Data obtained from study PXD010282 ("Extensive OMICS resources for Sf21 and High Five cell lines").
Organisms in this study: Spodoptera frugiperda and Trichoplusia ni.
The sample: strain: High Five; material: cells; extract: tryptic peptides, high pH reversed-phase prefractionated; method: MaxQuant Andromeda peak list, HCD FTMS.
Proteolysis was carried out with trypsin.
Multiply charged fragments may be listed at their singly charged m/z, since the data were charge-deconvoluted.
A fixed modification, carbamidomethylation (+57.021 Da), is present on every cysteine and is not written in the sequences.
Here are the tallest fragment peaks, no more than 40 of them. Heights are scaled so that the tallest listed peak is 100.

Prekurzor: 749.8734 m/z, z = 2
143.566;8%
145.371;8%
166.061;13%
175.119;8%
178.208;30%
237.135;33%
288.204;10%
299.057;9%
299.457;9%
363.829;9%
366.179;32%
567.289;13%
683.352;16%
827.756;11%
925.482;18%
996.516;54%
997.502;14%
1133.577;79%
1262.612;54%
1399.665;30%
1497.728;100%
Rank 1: VHEHAIEHEEIR - 99%
Theoretical neutral mass: 1497.7324 Da
Matched intensity: 62%
Backbone bonds with an ion: 8 of 11
Peak annotations: 1133.58 = y9, 1262.61 = y10, 996.52 = y8, 237.14 = b2, 366.18 = b3, 1399.67 = y11, 925.48 = y7, 683.35 = y5, 567.29 = y9^2, 288.20 = y2, 175.12 = y1